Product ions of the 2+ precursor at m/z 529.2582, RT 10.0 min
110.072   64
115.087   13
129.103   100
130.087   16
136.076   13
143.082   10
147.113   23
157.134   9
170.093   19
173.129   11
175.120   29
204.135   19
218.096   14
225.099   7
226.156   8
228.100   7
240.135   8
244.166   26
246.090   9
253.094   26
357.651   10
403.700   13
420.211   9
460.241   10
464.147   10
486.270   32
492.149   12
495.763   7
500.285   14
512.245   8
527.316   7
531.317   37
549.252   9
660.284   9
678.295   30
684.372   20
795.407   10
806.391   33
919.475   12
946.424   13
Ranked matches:
#1 NMQPTPNQK, 99%
Mods: none
Elemental formula: C43H72N14O15S
Monoisotopic mass: 1056.5022 Da
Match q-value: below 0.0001
Observed mass: 1056.502 Da
Residues whose order the peaks leave open: N1-M2, P4-T5, P6-Q8
Ion assignments: [(129.103, "y1-H2O"), (130.087, "y1-NH3"), (147.113, "y1"), (218.096, "a2"), (246.090, "b2"), (486.270, "y4"), (684.372, "y6"), (795.407, "y7-NH3")]

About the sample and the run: Proteolysis: trypsin. Fragmentation mode: HCD.